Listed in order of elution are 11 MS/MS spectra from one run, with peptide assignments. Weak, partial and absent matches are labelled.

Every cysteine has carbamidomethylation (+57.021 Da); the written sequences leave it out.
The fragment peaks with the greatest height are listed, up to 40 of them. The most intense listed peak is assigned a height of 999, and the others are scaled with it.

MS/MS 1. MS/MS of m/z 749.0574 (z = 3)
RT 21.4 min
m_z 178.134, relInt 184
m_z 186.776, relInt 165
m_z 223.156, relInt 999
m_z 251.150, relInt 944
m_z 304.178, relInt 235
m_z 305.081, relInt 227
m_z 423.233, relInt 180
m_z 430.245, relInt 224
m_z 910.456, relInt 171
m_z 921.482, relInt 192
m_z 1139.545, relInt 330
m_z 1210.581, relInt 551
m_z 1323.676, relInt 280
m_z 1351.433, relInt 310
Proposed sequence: HLATGTPSGVIAGATSHQQPSAR selected as M+1 (strong)
Molecular formula: C94H154N32O32
Organism: Sordaria macrospora
Assignments:
m_z 178.134, relInt 184, assignment unassigned
m_z 186.776, relInt 165, assignment unassigned
m_z 223.156, relInt 999, assignment a2
m_z 251.150, relInt 944, assignment b2
m_z 304.178, relInt 235, assignment b3-H2O
m_z 305.081, relInt 227, assignment unassigned
m_z 423.233, relInt 180, assignment b4
m_z 430.245, relInt 224, assignment y4
m_z 910.456, relInt 171, assignment y8
m_z 921.482, relInt 192, assignment b10
m_z 1139.545, relInt 330, assignment y11
m_z 1210.581, relInt 551, assignment y12
m_z 1323.676, relInt 280, assignment y13
m_z 1351.433, relInt 310, assignment unassigned

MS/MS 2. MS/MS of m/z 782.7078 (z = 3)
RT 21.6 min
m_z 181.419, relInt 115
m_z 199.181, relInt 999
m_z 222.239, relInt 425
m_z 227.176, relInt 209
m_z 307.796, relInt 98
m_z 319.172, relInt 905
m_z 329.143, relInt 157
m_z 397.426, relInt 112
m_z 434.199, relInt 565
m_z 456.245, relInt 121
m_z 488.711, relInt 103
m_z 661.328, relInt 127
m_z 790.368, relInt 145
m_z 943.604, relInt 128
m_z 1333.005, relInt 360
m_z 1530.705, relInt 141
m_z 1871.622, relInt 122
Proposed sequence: LLDNVDGDAEEKEKEQVN[Deamidated]GSR (strong)
Molecular formula: C95H156N28O41
Organism: Sordaria macrospora
Assignments:
m_z 181.419, relInt 115, assignment unassigned
m_z 199.181, relInt 999, assignment a2
m_z 222.239, relInt 425, assignment unassigned
m_z 227.176, relInt 209, assignment b2
m_z 307.796, relInt 98, assignment unassigned
m_z 319.172, relInt 905, assignment y3
m_z 329.143, relInt 157, assignment internal DNV
m_z 397.426, relInt 112, assignment unassigned
m_z 434.199, relInt 565, assignment y4
m_z 456.245, relInt 121, assignment b4
m_z 488.711, relInt 103, assignment unassigned
m_z 661.328, relInt 127, assignment y6
m_z 790.368, relInt 145, assignment y7
m_z 943.604, relInt 128, assignment unassigned
m_z 1333.005, relInt 360, assignment unassigned
m_z 1530.705, relInt 141, assignment unassigned
m_z 1871.622, relInt 122, assignment unassigned

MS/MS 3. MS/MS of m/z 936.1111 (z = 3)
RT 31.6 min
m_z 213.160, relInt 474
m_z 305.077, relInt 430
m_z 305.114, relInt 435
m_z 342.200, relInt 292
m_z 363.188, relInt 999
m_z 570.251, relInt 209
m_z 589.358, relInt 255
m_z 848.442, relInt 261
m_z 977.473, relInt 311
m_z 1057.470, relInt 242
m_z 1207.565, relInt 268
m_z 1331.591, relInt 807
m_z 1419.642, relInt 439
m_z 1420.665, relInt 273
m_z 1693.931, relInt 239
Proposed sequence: VIEEETVTKNENPDTEEGSDLISEK selected as M+1 (weak); or VIEEETVTKN[Deamidated]ENPDTEEGSDLISEK (very weak); or VIEEETVTKNEN[Deamidated]PDTEEGSDLISEK (very weak)
Deamidation and a 13C precursor both add about 1 Da.
Organism: Sordaria macrospora
Assignments, taking the likeliest candidate:
m_z 213.160, relInt 474, assignment b2
m_z 305.077, relInt 430, assignment unassigned
m_z 305.114, relInt 435, assignment unassigned
m_z 342.200, relInt 292, assignment b3
m_z 363.188, relInt 999, assignment y3
m_z 570.251, relInt 209, assignment unassigned
m_z 589.358, relInt 255, assignment y5
m_z 848.442, relInt 261, assignment y8
m_z 977.473, relInt 311, assignment y9
m_z 1057.470, relInt 242, assignment unassigned
m_z 1207.565, relInt 268, assignment y11
m_z 1331.591, relInt 807, assignment unassigned
m_z 1419.642, relInt 439, assignment y13
m_z 1420.665, relInt 273, assignment unassigned
m_z 1693.931, relInt 239, assignment unassigned

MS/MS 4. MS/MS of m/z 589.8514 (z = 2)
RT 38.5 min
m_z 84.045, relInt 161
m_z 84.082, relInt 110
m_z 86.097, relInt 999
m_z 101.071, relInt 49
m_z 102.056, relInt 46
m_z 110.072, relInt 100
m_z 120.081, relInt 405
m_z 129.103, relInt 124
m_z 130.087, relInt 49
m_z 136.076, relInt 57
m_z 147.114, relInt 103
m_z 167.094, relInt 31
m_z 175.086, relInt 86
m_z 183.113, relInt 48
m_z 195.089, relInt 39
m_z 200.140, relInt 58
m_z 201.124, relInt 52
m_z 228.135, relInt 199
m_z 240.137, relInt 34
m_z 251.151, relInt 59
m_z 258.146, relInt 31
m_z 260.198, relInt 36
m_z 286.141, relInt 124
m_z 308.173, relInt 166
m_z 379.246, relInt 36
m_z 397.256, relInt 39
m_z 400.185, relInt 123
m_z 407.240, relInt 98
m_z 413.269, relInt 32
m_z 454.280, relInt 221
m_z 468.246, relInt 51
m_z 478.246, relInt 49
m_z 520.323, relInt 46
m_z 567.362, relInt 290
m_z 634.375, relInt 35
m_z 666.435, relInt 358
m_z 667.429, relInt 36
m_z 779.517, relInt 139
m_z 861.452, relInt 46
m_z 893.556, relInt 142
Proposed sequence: GDINIVLGHLK (very strong)
Molecular formula: C53H91N15O15
Organism: Sordaria macrospora
Assignments:
m_z 84.045, relInt 161, assignment unassigned
m_z 84.082, relInt 110, assignment K-NH3 immonium
m_z 86.097, relInt 999, assignment L/I immonium
m_z 101.071, relInt 49, assignment unassigned
m_z 102.056, relInt 46, assignment unassigned
m_z 110.072, relInt 100, assignment H immonium
m_z 120.081, relInt 405, assignment unassigned
m_z 129.103, relInt 124, assignment y1-H2O
m_z 130.087, relInt 49, assignment y1-NH3
m_z 136.076, relInt 57, assignment unassigned
m_z 147.114, relInt 103, assignment y1
m_z 167.094, relInt 31, assignment internal GH-CO
m_z 175.086, relInt 86, assignment unassigned
m_z 183.113, relInt 48, assignment unassigned
m_z 195.089, relInt 39, assignment internal GH
m_z 200.140, relInt 58, assignment internal IN-CO
m_z 201.124, relInt 52, assignment unassigned
m_z 228.135, relInt 199, assignment internal IN
m_z 240.137, relInt 34, assignment unassigned
m_z 251.151, relInt 59, assignment internal HL
m_z 258.146, relInt 31, assignment a3
m_z 260.198, relInt 36, assignment y2
m_z 286.141, relInt 124, assignment b3
m_z 308.173, relInt 166, assignment internal LGH
m_z 379.246, relInt 36, assignment y3-H2O
m_z 397.256, relInt 39, assignment y3
m_z 400.185, relInt 123, assignment b4
m_z 407.240, relInt 98, assignment internal VLGH
m_z 413.269, relInt 32, assignment unassigned
m_z 454.280, relInt 221, assignment y4
m_z 468.246, relInt 51, assignment unassigned
m_z 478.246, relInt 49, assignment unassigned
m_z 520.323, relInt 46, assignment unassigned
m_z 567.362, relInt 290, assignment y5
m_z 634.375, relInt 35, assignment unassigned
m_z 666.435, relInt 358, assignment y6
m_z 667.429, relInt 36, assignment unassigned
m_z 779.517, relInt 139, assignment y7
m_z 861.452, relInt 46, assignment unassigned
m_z 893.556, relInt 142, assignment y8

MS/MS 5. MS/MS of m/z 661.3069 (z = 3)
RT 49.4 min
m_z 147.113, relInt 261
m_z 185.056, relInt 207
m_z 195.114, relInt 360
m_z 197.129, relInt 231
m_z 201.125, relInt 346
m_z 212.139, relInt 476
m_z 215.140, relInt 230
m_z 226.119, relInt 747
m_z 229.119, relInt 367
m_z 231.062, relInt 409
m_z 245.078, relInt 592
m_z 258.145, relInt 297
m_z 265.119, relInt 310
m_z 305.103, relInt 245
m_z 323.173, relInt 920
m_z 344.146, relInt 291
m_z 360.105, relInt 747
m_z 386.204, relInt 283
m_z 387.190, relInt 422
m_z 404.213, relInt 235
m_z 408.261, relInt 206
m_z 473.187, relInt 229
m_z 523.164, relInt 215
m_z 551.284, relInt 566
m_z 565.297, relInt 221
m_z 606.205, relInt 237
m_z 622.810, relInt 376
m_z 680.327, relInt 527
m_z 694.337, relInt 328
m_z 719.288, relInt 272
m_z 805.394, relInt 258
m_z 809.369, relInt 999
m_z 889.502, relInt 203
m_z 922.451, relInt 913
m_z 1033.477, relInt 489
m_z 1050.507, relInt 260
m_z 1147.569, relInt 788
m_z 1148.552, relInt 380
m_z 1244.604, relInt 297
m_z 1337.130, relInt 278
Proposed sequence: IDDEYTPPQIEEFQEK selected as M+1 (very strong)
Molecular formula: C88H129N19O33
Organism: Sordaria macrospora
Assignments:
m_z 147.113, relInt 261, assignment y1
m_z 185.056, relInt 207, assignment unassigned
m_z 195.114, relInt 360, assignment internal PP
m_z 197.129, relInt 231, assignment unassigned
m_z 201.125, relInt 346, assignment a2
m_z 212.139, relInt 476, assignment unassigned
m_z 215.140, relInt 230, assignment unassigned
m_z 226.119, relInt 747, assignment internal PQ
m_z 229.119, relInt 367, assignment b2
m_z 231.062, relInt 409, assignment internal DD
m_z 245.078, relInt 592, assignment internal DE
m_z 258.145, relInt 297, assignment y2-H2O
m_z 265.119, relInt 310, assignment internal YT
m_z 305.103, relInt 245, assignment unassigned
m_z 323.173, relInt 920, assignment internal PPQ
m_z 344.146, relInt 291, assignment b3
m_z 360.105, relInt 747, assignment internal DDE
m_z 386.204, relInt 283, assignment y3-H2O
m_z 387.190, relInt 422, assignment y3-NH3
m_z 404.213, relInt 235, assignment y3
m_z 408.261, relInt 206, assignment unassigned
m_z 473.187, relInt 229, assignment b4
m_z 523.164, relInt 215, assignment internal DDEY
m_z 551.284, relInt 566, assignment y4
m_z 565.297, relInt 221, assignment internal PPQIE
m_z 606.205, relInt 237, assignment unassigned
m_z 622.810, relInt 376, assignment y10²⁺
m_z 680.327, relInt 527, assignment y5
m_z 694.337, relInt 328, assignment internal PPQIEE
m_z 719.288, relInt 272, assignment b6-H2O
m_z 805.394, relInt 258, assignment unassigned
m_z 809.369, relInt 999, assignment y6
m_z 889.502, relInt 203, assignment unassigned
m_z 922.451, relInt 913, assignment y7
m_z 1033.477, relInt 489, assignment y8-NH3
m_z 1050.507, relInt 260, assignment y8
m_z 1147.569, relInt 788, assignment y9
m_z 1148.552, relInt 380, assignment unassigned
m_z 1244.604, relInt 297, assignment y10
m_z 1337.130, relInt 278, assignment unassigned

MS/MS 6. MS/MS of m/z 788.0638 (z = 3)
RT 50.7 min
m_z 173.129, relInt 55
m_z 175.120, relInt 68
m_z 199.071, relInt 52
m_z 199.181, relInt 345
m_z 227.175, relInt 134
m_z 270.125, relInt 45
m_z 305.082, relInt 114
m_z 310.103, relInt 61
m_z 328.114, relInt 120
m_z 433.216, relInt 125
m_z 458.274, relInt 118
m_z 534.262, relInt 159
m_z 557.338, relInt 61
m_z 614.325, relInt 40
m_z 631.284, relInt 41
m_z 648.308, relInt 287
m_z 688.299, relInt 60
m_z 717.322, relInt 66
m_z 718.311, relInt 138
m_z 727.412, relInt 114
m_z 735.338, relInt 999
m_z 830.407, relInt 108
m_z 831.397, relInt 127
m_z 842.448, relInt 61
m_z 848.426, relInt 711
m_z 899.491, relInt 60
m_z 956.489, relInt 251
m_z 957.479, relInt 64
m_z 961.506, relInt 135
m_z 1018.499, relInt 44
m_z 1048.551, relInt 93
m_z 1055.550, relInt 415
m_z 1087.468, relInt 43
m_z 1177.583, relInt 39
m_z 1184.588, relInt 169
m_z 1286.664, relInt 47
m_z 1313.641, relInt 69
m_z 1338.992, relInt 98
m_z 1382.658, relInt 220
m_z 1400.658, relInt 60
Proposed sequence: ILYSHLDNVEESLLSNTNSGR selected as M+1 (very strong)
Molecular formula: C100H161N29O37
Organism: Sordaria macrospora
Assignments:
m_z 173.129, relInt 55, assignment unassigned
m_z 175.120, relInt 68, assignment y1
m_z 199.071, relInt 52, assignment unassigned
m_z 199.181, relInt 345, assignment a2
m_z 227.175, relInt 134, assignment b2
m_z 270.125, relInt 45, assignment unassigned
m_z 305.082, relInt 114, assignment unassigned
m_z 310.103, relInt 61, assignment unassigned
m_z 328.114, relInt 120, assignment unassigned
m_z 433.216, relInt 125, assignment y4
m_z 458.274, relInt 118, assignment unassigned
m_z 534.262, relInt 159, assignment y5
m_z 557.338, relInt 61, assignment unassigned
m_z 614.325, relInt 40, assignment b5
m_z 631.284, relInt 41, assignment y6-NH3
m_z 648.308, relInt 287, assignment y6
m_z 688.299, relInt 60, assignment unassigned
m_z 717.322, relInt 66, assignment y7-H2O
m_z 718.311, relInt 138, assignment y7-NH3
m_z 727.412, relInt 114, assignment b6
m_z 735.338, relInt 999, assignment y7
m_z 830.407, relInt 108, assignment y8-H2O
m_z 831.397, relInt 127, assignment y8-NH3
m_z 842.448, relInt 61, assignment b7
m_z 848.426, relInt 711, assignment y8
m_z 899.491, relInt 60, assignment unassigned
m_z 956.489, relInt 251, assignment b8
m_z 957.479, relInt 64, assignment unassigned
m_z 961.506, relInt 135, assignment y9
m_z 1018.499, relInt 44, assignment unassigned
m_z 1048.551, relInt 93, assignment y10
m_z 1055.550, relInt 415, assignment b9
m_z 1087.468, relInt 43, assignment unassigned
m_z 1177.583, relInt 39, assignment y11
m_z 1184.588, relInt 169, assignment b10
m_z 1286.664, relInt 47, assignment unassigned
m_z 1313.641, relInt 69, assignment b11
m_z 1338.992, relInt 98, assignment unassigned
m_z 1382.658, relInt 220, assignment b12-H2O
m_z 1400.658, relInt 60, assignment b12

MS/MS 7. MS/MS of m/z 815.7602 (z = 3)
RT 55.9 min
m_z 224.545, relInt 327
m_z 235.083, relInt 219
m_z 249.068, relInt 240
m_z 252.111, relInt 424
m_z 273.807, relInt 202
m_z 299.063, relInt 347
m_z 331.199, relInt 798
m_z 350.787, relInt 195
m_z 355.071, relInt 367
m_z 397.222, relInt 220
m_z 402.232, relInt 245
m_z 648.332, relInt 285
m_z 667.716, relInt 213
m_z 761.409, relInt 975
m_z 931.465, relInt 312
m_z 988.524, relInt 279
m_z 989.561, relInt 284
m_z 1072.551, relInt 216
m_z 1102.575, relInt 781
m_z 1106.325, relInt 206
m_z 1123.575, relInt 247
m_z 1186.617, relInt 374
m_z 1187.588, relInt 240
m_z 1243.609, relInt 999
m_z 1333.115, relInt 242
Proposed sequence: NHPWLILNNVGPSAESLAEAPSK selected as M+1 (strong)
Molecular formula: C109H170N30O34
Organism: Sordaria macrospora
Assignments:
m_z 224.545, relInt 327, assignment unassigned
m_z 235.083, relInt 219, assignment b2-NH3
m_z 249.068, relInt 240, assignment unassigned
m_z 252.111, relInt 424, assignment b2
m_z 273.807, relInt 202, assignment unassigned
m_z 299.063, relInt 347, assignment unassigned
m_z 331.199, relInt 798, assignment y3
m_z 350.787, relInt 195, assignment unassigned
m_z 355.071, relInt 367, assignment unassigned
m_z 397.222, relInt 220, assignment internal PWL
m_z 402.232, relInt 245, assignment y4
m_z 648.332, relInt 285, assignment b5
m_z 667.716, relInt 213, assignment unassigned
m_z 761.409, relInt 975, assignment b6
m_z 931.465, relInt 312, assignment y9
m_z 988.524, relInt 279, assignment b8
m_z 989.561, relInt 284, assignment unassigned
m_z 1072.551, relInt 216, assignment unassigned
m_z 1102.575, relInt 781, assignment b9
m_z 1106.325, relInt 206, assignment unassigned
m_z 1123.575, relInt 247, assignment unassigned
m_z 1186.617, relInt 374, assignment y12
m_z 1187.588, relInt 240, assignment unassigned
m_z 1243.609, relInt 999, assignment y13
m_z 1333.115, relInt 242, assignment unassigned

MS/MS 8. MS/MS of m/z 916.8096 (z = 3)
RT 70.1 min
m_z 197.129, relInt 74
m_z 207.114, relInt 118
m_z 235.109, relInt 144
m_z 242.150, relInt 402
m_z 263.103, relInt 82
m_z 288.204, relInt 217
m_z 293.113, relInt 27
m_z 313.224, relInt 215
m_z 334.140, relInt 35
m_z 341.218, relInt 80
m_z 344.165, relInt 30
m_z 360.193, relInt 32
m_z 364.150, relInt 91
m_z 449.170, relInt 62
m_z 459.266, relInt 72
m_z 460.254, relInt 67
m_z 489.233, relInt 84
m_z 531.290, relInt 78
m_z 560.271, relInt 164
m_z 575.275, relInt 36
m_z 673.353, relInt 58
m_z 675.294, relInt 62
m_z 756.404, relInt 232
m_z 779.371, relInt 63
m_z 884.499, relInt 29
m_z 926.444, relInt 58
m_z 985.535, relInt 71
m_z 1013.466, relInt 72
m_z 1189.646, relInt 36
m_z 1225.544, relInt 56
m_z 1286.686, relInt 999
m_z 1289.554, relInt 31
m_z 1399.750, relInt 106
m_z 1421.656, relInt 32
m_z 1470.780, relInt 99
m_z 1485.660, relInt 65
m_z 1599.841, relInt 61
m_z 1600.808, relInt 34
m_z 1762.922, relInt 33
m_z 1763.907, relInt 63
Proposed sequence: AIGVFDADPVYEALPGFTKPAEGNLR selected as M+1 (very strong)
Molecular formula: C126H191N31O38
Organism: Sordaria macrospora
Assignments:
m_z 197.129, relInt 74, assignment internal PV
m_z 207.114, relInt 118, assignment unassigned
m_z 235.109, relInt 144, assignment internal FD-CO
m_z 242.150, relInt 402, assignment b3
m_z 263.103, relInt 82, assignment internal FD
m_z 288.204, relInt 217, assignment y2
m_z 293.113, relInt 27, assignment internal YE
m_z 313.224, relInt 215, assignment a4
m_z 334.140, relInt 35, assignment internal FDA
m_z 341.218, relInt 80, assignment b4
m_z 344.165, relInt 30, assignment unassigned
m_z 360.193, relInt 32, assignment internal PVY
m_z 364.150, relInt 91, assignment internal YEA
m_z 449.170, relInt 62, assignment internal FDAD
m_z 459.266, relInt 72, assignment y4
m_z 460.254, relInt 67, assignment unassigned
m_z 489.233, relInt 84, assignment internal PVYE
m_z 531.290, relInt 78, assignment internal PGFTK
m_z 560.271, relInt 164, assignment internal PVYEA
m_z 575.275, relInt 36, assignment unassigned
m_z 673.353, relInt 58, assignment internal PVYEAL
m_z 675.294, relInt 62, assignment unassigned
m_z 756.404, relInt 232, assignment y7
m_z 779.371, relInt 63, assignment unassigned
m_z 884.499, relInt 29, assignment y8
m_z 926.444, relInt 58, assignment unassigned
m_z 985.535, relInt 71, assignment y9
m_z 1013.466, relInt 72, assignment unassigned
m_z 1189.646, relInt 36, assignment y11
m_z 1225.544, relInt 56, assignment unassigned
m_z 1286.686, relInt 999, assignment y12
m_z 1289.554, relInt 31, assignment unassigned
m_z 1399.750, relInt 106, assignment y13
m_z 1421.656, relInt 32, assignment unassigned
m_z 1470.780, relInt 99, assignment y14
m_z 1485.660, relInt 65, assignment unassigned
m_z 1599.841, relInt 61, assignment y15
m_z 1600.808, relInt 34, assignment unassigned
m_z 1762.922, relInt 33, assignment y16
m_z 1763.907, relInt 63, assignment unassigned

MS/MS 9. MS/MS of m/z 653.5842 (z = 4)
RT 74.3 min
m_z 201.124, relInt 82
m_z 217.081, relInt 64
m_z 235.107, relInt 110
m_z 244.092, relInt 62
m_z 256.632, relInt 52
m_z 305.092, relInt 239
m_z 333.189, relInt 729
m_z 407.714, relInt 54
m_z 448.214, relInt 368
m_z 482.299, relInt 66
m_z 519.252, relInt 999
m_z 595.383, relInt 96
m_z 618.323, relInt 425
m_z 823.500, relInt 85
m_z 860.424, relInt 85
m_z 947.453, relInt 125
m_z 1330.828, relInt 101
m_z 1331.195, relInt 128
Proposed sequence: TPLGLLLDNTNFYAESGGQVADTGR selected as M+2 (strong)
Molecular formula: C113H177N31O40
Organism: Sordaria macrospora
Assignments:
m_z 201.124, relInt 82, assignment unassigned
m_z 217.081, relInt 64, assignment internal ES
m_z 235.107, relInt 110, assignment internal YA
m_z 244.092, relInt 62, assignment unassigned
m_z 256.632, relInt 52, assignment unassigned
m_z 305.092, relInt 239, assignment unassigned
m_z 333.189, relInt 729, assignment y3
m_z 407.714, relInt 54, assignment unassigned
m_z 448.214, relInt 368, assignment y4
m_z 482.299, relInt 66, assignment b5
m_z 519.252, relInt 999, assignment y5
m_z 595.383, relInt 96, assignment b6
m_z 618.323, relInt 425, assignment y6
m_z 823.500, relInt 85, assignment b8
m_z 860.424, relInt 85, assignment y9
m_z 947.453, relInt 125, assignment y10
m_z 1330.828, relInt 101, assignment unassigned
m_z 1331.195, relInt 128, assignment unassigned

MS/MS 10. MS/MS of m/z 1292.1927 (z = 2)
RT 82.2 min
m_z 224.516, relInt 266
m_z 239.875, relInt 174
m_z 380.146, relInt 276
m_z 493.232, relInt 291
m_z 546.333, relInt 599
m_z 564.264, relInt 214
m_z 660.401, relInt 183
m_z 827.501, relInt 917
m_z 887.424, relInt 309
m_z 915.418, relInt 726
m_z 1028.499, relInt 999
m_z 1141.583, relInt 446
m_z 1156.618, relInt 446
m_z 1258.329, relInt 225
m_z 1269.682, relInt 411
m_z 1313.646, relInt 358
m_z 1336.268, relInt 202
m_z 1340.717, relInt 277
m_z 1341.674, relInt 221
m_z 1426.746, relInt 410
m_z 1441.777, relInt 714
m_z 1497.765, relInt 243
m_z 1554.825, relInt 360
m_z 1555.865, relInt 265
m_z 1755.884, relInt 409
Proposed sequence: DTYIAVDHLITALAEEPAITNALK selected as M+1 (very strong)
Molecular formula: C116H188N28O38
Organism: Sordaria macrospora
Assignments:
m_z 224.516, relInt 266, assignment unassigned
m_z 239.875, relInt 174, assignment unassigned
m_z 380.146, relInt 276, assignment b3
m_z 493.232, relInt 291, assignment b4
m_z 546.333, relInt 599, assignment y5
m_z 564.264, relInt 214, assignment b5
m_z 660.401, relInt 183, assignment unassigned
m_z 827.501, relInt 917, assignment y8
m_z 887.424, relInt 309, assignment a8
m_z 915.418, relInt 726, assignment b8
m_z 1028.499, relInt 999, assignment b9
m_z 1141.583, relInt 446, assignment b10
m_z 1156.618, relInt 446, assignment y11
m_z 1258.329, relInt 225, assignment unassigned
m_z 1269.682, relInt 411, assignment y12
m_z 1313.646, relInt 358, assignment unassigned
m_z 1336.268, relInt 202, assignment unassigned
m_z 1340.717, relInt 277, assignment y13
m_z 1341.674, relInt 221, assignment unassigned
m_z 1426.746, relInt 410, assignment b13
m_z 1441.777, relInt 714, assignment y14
m_z 1497.765, relInt 243, assignment b14
m_z 1554.825, relInt 360, assignment unassigned
m_z 1555.865, relInt 265, assignment unassigned
m_z 1755.884, relInt 409, assignment b16

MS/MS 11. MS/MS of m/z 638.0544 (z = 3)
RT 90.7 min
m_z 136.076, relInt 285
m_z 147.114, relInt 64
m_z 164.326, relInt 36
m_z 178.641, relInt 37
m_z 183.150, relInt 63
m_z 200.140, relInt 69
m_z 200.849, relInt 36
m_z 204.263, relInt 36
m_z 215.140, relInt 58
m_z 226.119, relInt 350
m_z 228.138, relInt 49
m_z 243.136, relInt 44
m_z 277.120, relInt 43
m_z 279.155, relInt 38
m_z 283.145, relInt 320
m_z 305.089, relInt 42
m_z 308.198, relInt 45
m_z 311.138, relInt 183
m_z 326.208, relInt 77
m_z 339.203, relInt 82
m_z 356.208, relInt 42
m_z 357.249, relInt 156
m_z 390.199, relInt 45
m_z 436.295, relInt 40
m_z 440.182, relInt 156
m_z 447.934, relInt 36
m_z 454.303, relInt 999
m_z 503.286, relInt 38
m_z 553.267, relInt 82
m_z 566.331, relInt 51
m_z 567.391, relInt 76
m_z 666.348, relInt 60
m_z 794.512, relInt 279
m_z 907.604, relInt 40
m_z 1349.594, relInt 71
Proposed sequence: YFELLPQLLNILPPIK selected as M+1 (very strong)
Molecular formula: C95H151N19O22
Organism: Sordaria macrospora
Assignments:
m_z 136.076, relInt 285, assignment Y immonium
m_z 147.114, relInt 64, assignment y1
m_z 164.326, relInt 36, assignment unassigned
m_z 178.641, relInt 37, assignment unassigned
m_z 183.150, relInt 63, assignment unassigned
m_z 200.140, relInt 69, assignment unassigned
m_z 200.849, relInt 36, assignment unassigned
m_z 204.263, relInt 36, assignment unassigned
m_z 215.140, relInt 58, assignment internal EL-CO
m_z 226.119, relInt 350, assignment internal PQ
m_z 228.138, relInt 49, assignment unassigned
m_z 243.136, relInt 44, assignment internal EL
m_z 277.120, relInt 43, assignment internal FE
m_z 279.155, relInt 38, assignment unassigned
m_z 283.145, relInt 320, assignment a2
m_z 305.089, relInt 42, assignment unassigned
m_z 308.198, relInt 45, assignment internal LPP
m_z 311.138, relInt 183, assignment b2
m_z 326.208, relInt 77, assignment unassigned
m_z 339.203, relInt 82, assignment internal LPQ
m_z 356.208, relInt 42, assignment unassigned
m_z 357.249, relInt 156, assignment y3
m_z 390.199, relInt 45, assignment unassigned
m_z 436.295, relInt 40, assignment y4-H2O
m_z 440.182, relInt 156, assignment b3
m_z 447.934, relInt 36, assignment unassigned
m_z 454.303, relInt 999, assignment y4
m_z 503.286, relInt 38, assignment internal FELL
m_z 553.267, relInt 82, assignment b4
m_z 566.331, relInt 51, assignment internal PQLLN
m_z 567.391, relInt 76, assignment y5
m_z 666.348, relInt 60, assignment b5
m_z 794.512, relInt 279, assignment y7
m_z 907.604, relInt 40, assignment y8
m_z 1349.594, relInt 71, assignment unassigned

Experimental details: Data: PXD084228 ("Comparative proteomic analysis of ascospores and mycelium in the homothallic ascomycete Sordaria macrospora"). Sampled organism(s): Sordaria macrospora. Enzyme: trypsin. These are HCD spectra acquired on Q Exactive HF.